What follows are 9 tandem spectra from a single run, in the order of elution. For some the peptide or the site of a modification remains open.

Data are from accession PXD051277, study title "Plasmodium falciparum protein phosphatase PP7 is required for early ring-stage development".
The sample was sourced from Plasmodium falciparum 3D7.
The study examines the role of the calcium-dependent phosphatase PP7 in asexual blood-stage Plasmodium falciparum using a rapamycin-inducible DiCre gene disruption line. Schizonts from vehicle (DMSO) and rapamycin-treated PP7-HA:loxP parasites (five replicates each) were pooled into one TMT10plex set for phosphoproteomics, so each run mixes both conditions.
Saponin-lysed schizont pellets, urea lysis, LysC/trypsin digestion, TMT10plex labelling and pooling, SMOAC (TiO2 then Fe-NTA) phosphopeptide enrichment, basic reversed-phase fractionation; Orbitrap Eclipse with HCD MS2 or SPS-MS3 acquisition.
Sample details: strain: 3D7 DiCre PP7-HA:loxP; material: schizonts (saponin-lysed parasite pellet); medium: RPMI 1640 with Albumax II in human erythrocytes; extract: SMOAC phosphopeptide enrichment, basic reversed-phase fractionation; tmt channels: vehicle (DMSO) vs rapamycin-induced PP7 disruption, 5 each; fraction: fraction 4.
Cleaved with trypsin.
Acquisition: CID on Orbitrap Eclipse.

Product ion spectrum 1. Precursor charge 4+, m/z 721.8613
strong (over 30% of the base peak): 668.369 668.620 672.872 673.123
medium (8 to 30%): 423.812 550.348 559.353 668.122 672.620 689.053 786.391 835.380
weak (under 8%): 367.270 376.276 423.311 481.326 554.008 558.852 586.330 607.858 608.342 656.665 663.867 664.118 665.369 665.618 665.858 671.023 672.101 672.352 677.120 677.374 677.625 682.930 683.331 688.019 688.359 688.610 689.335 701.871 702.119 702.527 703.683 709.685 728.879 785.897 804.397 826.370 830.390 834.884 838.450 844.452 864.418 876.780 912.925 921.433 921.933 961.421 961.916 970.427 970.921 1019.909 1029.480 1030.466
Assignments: 376.276: y1 +K(+229.16) | 367.270: y2^2+ +K(+229.16) | 423.812: y3^2+ +L | 481.326: y4^2+ +D | 608.342: y6^2+ +S(+79.97)S | 665.858: y7^2+ +D | 830.390: b5 | 1030.466: b7 +AE | 835.380: b10^2+ +K(+229.16)S(+79.97)D | 1019.909: b13^2+ +S(+79.97)SD | 559.353: y6-98^2+ | 728.879: b9-98^2+ | 786.391: b10-98^2+ | 826.370: b10-18^2+ | 970.921: b13-98^2+
Best match: (+229.16)-N(+0.98)QNENAEK(+229.16)S(+79.97)DS(+79.97)SDLK(+229.16)K(+229.16)
Reliability: very weak
Other possibilities: (+229.16)-NQN(+0.98)ENAEK(+229.16)S(+79.97)DS(+79.97)SDLK(+229.16)K(+229.16), very weak; (+229.16)-NQNEN(+0.98)AEK(+229.16)S(+79.97)DS(+79.97)SDLK(+229.16)K(+229.16), very weak; (+229.16)-NQ(+0.98)NENAEK(+229.16)S(+79.97)DS(+79.97)SDLK(+229.16)K(+229.16), very weak

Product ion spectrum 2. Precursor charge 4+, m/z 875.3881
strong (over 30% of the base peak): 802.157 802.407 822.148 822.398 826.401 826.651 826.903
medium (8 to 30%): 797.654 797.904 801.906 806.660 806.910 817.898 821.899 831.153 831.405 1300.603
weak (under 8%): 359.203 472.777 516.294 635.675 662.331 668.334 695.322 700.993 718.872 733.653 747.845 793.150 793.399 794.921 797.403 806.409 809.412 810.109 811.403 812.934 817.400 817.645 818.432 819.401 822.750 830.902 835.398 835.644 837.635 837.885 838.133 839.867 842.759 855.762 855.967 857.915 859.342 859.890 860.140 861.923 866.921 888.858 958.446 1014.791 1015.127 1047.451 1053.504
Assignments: 359.203: y3 +PSR | 472.777: y6^2+ +NNK(+229.16) | 516.294: y7^2+ +S | 861.923: y10^2+ +K(+229.16)S(+79.97)S(+79.97) | 733.653: y14^3+ | 958.446: b6 | 1300.603: b9 +LND | 747.845: b11^2+ +GH | 888.858: b13^2+ +S(+79.97)D | 1047.451: b20^3+ | 812.934: y10-98^2+ | 826.401: b5-18 | 839.867: b13-98^2+
Best match: (+229.16)-YSSYNNLNDGHS(+79.97)DK(+229.16)S(+79.97)S(+79.97)SNNK(+229.16)PSR
Reliability: very weak
Other possibilities: (+229.16)-YSSYNNLNDGHS(+79.97)DK(+229.16)SS(+79.97)S(+79.97)NNK(+229.16)PSR, very weak; (+229.16)-YSSYNNLNDGHS(+79.97)DK(+229.16)S(+79.97)SS(+79.97)NNK(+229.16)PSR, very weak; (+229.16)-YS(+79.97)SYNNLNDGHSDK(+229.16)S(+79.97)S(+79.97)SNNK(+229.16)PSR, very weak
Localization is not certain.

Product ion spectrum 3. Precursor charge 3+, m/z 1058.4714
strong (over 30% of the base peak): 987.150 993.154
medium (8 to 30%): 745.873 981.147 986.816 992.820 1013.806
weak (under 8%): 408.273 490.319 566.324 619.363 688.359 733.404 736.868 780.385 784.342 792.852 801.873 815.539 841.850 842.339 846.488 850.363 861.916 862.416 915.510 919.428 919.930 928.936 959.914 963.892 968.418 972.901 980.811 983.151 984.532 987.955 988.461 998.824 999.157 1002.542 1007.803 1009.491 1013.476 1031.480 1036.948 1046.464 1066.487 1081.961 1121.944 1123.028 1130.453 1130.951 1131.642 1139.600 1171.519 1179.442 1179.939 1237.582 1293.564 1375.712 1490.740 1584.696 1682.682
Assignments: 490.319: y2 +NK(+229.16) | 619.363: y3 +E | 733.404: y4 +N | 846.488: y5 +I | 1237.582: y8 +HSS(+79.97) | 1682.682: y11 +S(+79.97)YD | 1179.442: y17^2+ | 815.539: b3 +(+229.16)-IK(+229.16)D | 408.273: b3^2+ | 1131.642: b6 +SND | 566.324: b6^2+ | 1375.712: b8 +ED | 688.359: b8^2+ | 1490.740: b9 +D | 745.873: b9^2+ | 968.418: b12^2+ +S(+79.97)YD | 1036.948: b13^2+ +H | 915.510: y6-98 | 1002.542: y7-98 | 1139.600: y8-98 | 1584.696: y11-98 | 792.852: y11-98^2+ | 850.363: y12-98^2+ | 1130.453: y17-98^2+ | 736.868: b9-18^2+ | 780.385: b10-98^2+ | 861.916: b11-98^2+ | 919.428: b12-98^2+ | 987.955: b13-98^2+ | 1031.480: b14-98^2+ | 1171.519: b16-98^2+ | 862.416: b11-98^2+ isotope | 919.930: b12-98^2+ isotope | 988.461: b13-98^2+ isotope | 1130.951: y17-98^2+ isotope | 1179.939: y17^2+ isotope
Best match: (+229.16)-IK(+229.16)DSNDEDDS(+79.97)YDHSS(+79.97)INENK(+229.16) via the M+1 peak
Reliability: strong
Elemental formula: C117[13C]12H203N30[15N]3O55P2
Monoisotopic mass: 3171.3891 Da
Bonds covered: 10 of 19
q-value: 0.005

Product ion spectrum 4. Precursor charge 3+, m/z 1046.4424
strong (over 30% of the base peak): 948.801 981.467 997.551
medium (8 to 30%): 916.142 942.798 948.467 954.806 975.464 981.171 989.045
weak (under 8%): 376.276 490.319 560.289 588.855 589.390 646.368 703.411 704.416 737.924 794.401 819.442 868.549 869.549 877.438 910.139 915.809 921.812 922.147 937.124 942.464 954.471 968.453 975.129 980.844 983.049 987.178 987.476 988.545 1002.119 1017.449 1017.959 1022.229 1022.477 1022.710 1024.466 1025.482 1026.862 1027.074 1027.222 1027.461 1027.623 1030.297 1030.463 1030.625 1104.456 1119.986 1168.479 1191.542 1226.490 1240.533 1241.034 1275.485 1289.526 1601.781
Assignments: 376.276: y1 +K(+229.16) | 490.319: y2 +N | 589.390: y3 +V | 704.416: y4 +D | 819.442: y5 +D | 588.855: y6^2+ +K(+229.16) | 646.368: y7^2+ +D | 1289.526: y16^2+ | 560.289: b3 +(+229.16)-SNE | 794.401: b5 +PH | 1104.456: b7 +T(+79.97)E | 968.453: y12-98^2+ | 1240.533: y16-98^2+ | 877.438: b6-98 | 1168.479: b15-98^2+ | 1241.034: y16-98^2+ isotope
Best match: (+229.16)-SNEPHT(+79.97)ET(+79.97)NS(+79.97)S(+79.97)IDK(+229.16)DDVNK(+229.16)
Reliability: strong
Elemental formula: C109[13C]12H200N29[15N]3O56P4
Monoisotopic mass: 3136.3050 Da
Bonds covered: 10 of 18
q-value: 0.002

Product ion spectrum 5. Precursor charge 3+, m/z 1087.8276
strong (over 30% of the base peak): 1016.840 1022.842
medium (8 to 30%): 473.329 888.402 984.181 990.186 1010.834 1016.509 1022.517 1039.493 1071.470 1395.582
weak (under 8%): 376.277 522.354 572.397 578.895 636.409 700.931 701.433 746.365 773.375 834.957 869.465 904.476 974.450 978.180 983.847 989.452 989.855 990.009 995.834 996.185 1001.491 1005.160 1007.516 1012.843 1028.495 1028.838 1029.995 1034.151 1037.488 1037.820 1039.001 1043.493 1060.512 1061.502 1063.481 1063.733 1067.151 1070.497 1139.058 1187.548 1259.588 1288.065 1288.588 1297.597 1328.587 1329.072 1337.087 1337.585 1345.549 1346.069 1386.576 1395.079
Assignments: 376.277: y1 +K(+229.16) | 473.329: y2 +P | 572.397: y3 +V | 522.354: y5^2+ +NK(+229.16) | 578.895: y6^2+ +I | 636.409: y7^2+ +D | 700.931: y8^2+ +E | 834.957: y10^2+ +S(+79.97)T | 1187.548: y16^2+ | 773.375: b5 | 888.402: b6 +D | 989.452: b7 +T | 1259.588: b10 +VGN | 1345.549: b19^2+ | 1395.079: b20^2+ +V | 869.465: y11-98^2+ | 1386.576: b20-17^2+ | 701.433: y8^2+ isotope | 1395.582: b20^2+ isotope
Best match: (+229.16)-NSNNNDTVGNS(+79.97)S(+79.97)S(+79.97)TEDINK(+229.16)VPK(+229.16)
Reliability: weak
Other possibilities: (+229.16)-NSNNNDTVGNS(+79.97)S(+79.97)ST(+79.97)EDINK(+229.16)VPK(+229.16), very weak; (+229.16)-NSNNNDTVGNS(+79.97)SS(+79.97)T(+79.97)EDINK(+229.16)VPK(+229.16), very weak
Localization is not certain.

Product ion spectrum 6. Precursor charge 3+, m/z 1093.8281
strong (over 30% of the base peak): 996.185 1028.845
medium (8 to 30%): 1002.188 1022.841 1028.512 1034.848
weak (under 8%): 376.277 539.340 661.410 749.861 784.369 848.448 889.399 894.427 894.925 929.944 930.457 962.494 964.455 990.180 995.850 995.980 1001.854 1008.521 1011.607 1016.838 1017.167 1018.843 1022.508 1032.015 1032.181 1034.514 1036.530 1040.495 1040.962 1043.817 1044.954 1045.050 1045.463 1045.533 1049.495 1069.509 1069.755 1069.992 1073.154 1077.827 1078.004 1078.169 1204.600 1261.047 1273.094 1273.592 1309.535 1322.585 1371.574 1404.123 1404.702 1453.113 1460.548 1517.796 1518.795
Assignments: 376.277: y1 +K(+229.16) | 539.340: y2 +Y | 848.448: b5 | 962.494: b6 +N | 1204.600: b8 +QN | 1404.702: b10 +SI | 1517.796: b11 +I | 889.399: y12-98^2+ | 1518.795: b11 isotope
Best match: (+229.16)-NNNLYNQNSIIS(+79.97)SHNIRS(+79.97)S(+79.97)DYK(+229.16)
Reliability: weak
Other possibilities: (+229.16)-NNNLYNQNSIISS(+79.97)HNIRS(+79.97)S(+79.97)DYK(+229.16), very weak; (+229.16)-NNNLYNQNSIIS(+79.97)S(+79.97)HNIRSS(+79.97)DYK(+229.16), very weak; (+229.16)-NNNLYNQNSIIS(+79.97)S(+79.97)HNIRS(+79.97)SDYK(+229.16), very weak
Localization is not certain.

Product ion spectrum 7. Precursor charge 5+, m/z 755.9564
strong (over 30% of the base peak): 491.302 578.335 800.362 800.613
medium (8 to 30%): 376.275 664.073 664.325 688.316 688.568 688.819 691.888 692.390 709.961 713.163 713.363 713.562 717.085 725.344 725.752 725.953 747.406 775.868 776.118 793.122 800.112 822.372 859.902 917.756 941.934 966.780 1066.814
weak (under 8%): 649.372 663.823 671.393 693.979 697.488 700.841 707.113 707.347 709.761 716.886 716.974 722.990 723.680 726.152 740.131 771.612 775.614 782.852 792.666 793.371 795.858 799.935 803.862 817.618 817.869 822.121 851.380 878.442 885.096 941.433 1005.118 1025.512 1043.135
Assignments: 376.275: y1 +K(+229.16) | 491.302: y2 +D | 578.335: y3 +S | 649.372: y4 +A | 878.442: y6 +DN | 1025.512: y7 +F | 691.888: y8^2+ +K(+229.16) | 859.902: b12^2+ | 941.433: b13^2+ +Y | 747.406: y9-17^2+ | 851.380: b12-17^2+ | 692.390: y8^2+ isotope | 941.934: b13^2+ isotope
Best match: (+229.16)-HLEDLERSNS(+79.97)DIYSES(+79.97)QK(+229.16)FDNASDK(+229.16) via the M+1 peak
Reliability: very weak
Other possibilities: (+229.16)-HLEDLERSNS(+79.97)DIYS(+79.97)ESQK(+229.16)FDNASDK(+229.16) via the M+1 peak, very weak; (+229.16)-HLEDLERS(+79.97)NSDIYSES(+79.97)QK(+229.16)FDNASDK(+229.16) via the M+1 peak, very weak; (+229.16)-HLEDLERS(+79.97)NSDIYS(+79.97)ESQK(+229.16)FDNASDK(+229.16) via the M+1 peak, very weak
Localization is not certain.

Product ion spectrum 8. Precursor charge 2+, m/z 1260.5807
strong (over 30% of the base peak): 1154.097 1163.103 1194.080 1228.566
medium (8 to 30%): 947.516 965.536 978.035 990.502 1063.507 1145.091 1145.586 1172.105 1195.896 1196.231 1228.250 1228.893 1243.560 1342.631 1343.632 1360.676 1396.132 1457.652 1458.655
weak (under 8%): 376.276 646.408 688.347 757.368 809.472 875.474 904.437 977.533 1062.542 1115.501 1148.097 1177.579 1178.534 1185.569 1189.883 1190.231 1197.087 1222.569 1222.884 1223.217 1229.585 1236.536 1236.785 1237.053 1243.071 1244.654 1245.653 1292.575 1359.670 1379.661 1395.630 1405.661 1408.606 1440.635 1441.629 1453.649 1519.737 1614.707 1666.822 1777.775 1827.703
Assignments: 376.276: y1 +K(+229.16) | 646.408: y4 +GNV | 809.472: y5 +Y | 1063.507: y7 +SS(+79.97) | 1178.534: y8 +N(+0.98) | 1292.575: y9 +N | 1405.661: y10 +L | 688.347: b4 | 1115.501: b7 +S(+79.97)FL | 1342.631: b9 +LN | 1457.652: b10 +N(+0.98) | 965.536: y7-98 | 757.368: b5-98 | 904.437: b6-98 | 1244.654: b9-98 | 1359.670: b10-98 | 1440.635: b10-17 | 1245.653: b9-98 isotope | 1343.632: b9 isotope | 1360.676: b10-98 isotope | 1441.629: b10-17 isotope | 1458.655: b10 isotope
Best match: (+229.16)-TENNS(+79.97)FLLNN(+0.98)SS(+79.97)YGNVK(+229.16)
Reliability: strong
Elemental formula: C97[13C]8H166N24[15N]2O41P2
Monoisotopic mass: 2519.1388 Da
Bonds covered: 8 of 16

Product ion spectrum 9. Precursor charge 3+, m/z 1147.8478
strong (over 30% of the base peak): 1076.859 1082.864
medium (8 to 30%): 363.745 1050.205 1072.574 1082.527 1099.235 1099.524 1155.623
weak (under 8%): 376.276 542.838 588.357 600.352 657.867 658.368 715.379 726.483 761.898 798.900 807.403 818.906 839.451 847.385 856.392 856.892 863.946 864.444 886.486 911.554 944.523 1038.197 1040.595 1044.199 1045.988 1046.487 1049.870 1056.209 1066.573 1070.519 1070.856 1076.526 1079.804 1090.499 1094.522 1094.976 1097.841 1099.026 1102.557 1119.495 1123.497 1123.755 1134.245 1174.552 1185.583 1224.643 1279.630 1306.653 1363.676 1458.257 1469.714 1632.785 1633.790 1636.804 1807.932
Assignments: 376.276: y1 +K(+229.16) | 726.483: y4 +PPR | 363.745: y4^2+ | 542.838: y8^2+ | 600.352: y9^2+ +D | 657.867: y10^2+ +D | 715.379: y11^2+ +D | 856.392: y13^2+ +S(+79.97)D | 911.554: b6 | 1040.595: b7 +E | 1155.623: b8 +D | 807.403: y13-98^2+ | 847.385: y13-18^2+ | 863.946: y14-98^2+ | 1094.976: y17-98^2+ | 1224.643: b9-98 | 1632.785: b12-98 | 658.368: y10^2+ isotope | 856.892: y13^2+ isotope | 864.444: y14-98^2+ isotope | 1633.790: b12-98 isotope
Best match: (+229.16)-ILNNNLEDS(+79.97)NT(+79.97)IS(+79.97)DDDDASSLPPRK(+229.16)
Reliability: very strong
Elemental formula: C128[13C]8H226N35[15N]2O60P3
Monoisotopic mass: 3440.5193 Da
Bonds covered: 10 of 24
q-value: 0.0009